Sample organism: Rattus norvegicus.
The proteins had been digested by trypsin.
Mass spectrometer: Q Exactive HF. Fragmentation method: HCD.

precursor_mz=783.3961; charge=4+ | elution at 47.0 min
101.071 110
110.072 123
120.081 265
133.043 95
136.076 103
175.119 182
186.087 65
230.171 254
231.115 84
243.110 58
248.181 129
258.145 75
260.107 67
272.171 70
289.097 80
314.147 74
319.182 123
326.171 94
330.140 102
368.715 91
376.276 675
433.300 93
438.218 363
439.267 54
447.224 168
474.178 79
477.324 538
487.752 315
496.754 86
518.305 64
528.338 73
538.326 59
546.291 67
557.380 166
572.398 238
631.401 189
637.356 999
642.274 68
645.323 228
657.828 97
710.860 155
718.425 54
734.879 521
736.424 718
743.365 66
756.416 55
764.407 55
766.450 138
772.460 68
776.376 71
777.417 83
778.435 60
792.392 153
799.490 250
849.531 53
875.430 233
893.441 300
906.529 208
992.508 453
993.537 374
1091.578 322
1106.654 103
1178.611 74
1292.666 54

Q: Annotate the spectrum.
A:
  101.071 Imm-Q
  120.081 Imm-F
  133.043 Imm-C(cam)
  186.087 int. QG
  230.171 intact tag
  243.110 int. NQ
  258.145 int. LSG
  260.107 int. QM
  289.097 int. C(+57.02)Q
  314.147 int. QGQ
  319.182 y3²⁺
  330.140 int. SNQ
  368.715 y4²⁺
  376.276 y1
  474.178 int. C(+57.02)QGQ
  477.324 y2
  637.356 y3
  645.323 b4
  736.424 y4
  792.392 b5
  875.430 b6-H2O
  893.441 b6
  906.529 y6
  992.508 b7
  1091.578 b8
  1106.654 y8
  1178.611 b9

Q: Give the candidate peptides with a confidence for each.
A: (+229.16)-TGPC(+57.02)FTVVSNQMC(+57.02)QGQLSGIVC(+57.02)TK(+229.16) - 99%

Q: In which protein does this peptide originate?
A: Fibrillin-1 (Fbn1, A6HPX0), residues 183 to 206.

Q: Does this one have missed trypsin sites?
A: The peptide contains none.

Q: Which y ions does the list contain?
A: y1, y2, y3, y4, y6 and y8.